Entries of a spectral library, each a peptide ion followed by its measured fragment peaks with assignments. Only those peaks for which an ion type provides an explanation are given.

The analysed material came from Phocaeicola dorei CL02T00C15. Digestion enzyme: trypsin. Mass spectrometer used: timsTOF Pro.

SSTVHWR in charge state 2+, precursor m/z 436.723
BEGIN PEAKS
- 340.686 10% = y5-H2O 2+
- 361.198 37% = y2
- 498.257 100% = y3
- 597.328 78% = y4
- 698.374 66% = y5
- 785.410 11% = y6
END PEAKS
Certainty: 0.99